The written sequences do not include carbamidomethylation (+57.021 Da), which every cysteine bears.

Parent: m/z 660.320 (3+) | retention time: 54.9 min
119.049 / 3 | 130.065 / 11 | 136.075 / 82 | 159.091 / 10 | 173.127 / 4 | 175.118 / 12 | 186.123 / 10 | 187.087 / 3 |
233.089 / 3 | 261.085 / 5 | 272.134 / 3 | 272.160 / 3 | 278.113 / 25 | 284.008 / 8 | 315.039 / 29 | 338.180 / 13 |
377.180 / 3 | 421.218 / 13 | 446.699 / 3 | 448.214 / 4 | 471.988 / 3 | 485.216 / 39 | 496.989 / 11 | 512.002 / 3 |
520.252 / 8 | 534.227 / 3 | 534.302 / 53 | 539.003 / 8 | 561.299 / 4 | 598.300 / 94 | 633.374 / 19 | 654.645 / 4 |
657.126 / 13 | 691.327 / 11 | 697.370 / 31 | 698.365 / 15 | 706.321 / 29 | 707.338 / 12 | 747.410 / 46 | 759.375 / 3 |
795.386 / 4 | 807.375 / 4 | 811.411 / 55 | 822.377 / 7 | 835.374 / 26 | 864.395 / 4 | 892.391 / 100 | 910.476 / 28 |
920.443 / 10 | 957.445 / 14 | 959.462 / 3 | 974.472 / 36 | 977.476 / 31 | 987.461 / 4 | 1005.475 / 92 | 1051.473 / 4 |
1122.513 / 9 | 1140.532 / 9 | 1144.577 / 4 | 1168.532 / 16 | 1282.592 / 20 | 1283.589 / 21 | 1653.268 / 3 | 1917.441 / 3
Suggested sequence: DRFTWEGLYNVLM[Oxidation]YR - confident
Chemical formula: C91H131N23O25S
Theoretical neutral mass: 1977.9407 Da
Cleavages seen: 12 of 14
Protein match: Ubiquitin carboxyl-terminal hydrolase 11 (USP11, P51784)
Taxon: Homo sapiens
Neutral mass: 1977.938 Da
Order not fixed by the main ion series: D1-R2, F3-T4
Marked peaks:
175.118 y1 +R
338.180 y2 +Y
485.216 y3 +M[Oxidation]
598.300 y4 +L
697.370 y5 +V
811.411 y6 +N
974.472 y7 +Y
1144.577 y9 +GL
272.134 b2 +DR
520.252 b4 +FT
706.321 b5 +W
835.374 b6 +E
892.391 b7 +G
446.699 b7++
1005.475 b8 +L
1168.532 b9 +Y
691.327 b11++ +NV
421.218 y3-CH4SO
534.302 y4-CH4SO
747.410 y6-CH4SO
910.476 y7-CH4SO
957.445 y7-NH3
987.461 b8-H2O
807.375 a6
864.395 a7
977.476 a8
654.645 p-NH3+++
278.113 internal YN
377.180 internal YNV
448.214 internal GLYN
136.075 Y immonium
159.091 W immonium

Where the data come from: Origin (species): Homo sapiens. Protein digestion was performed with trypsin. Precursor fragmentation: HCD.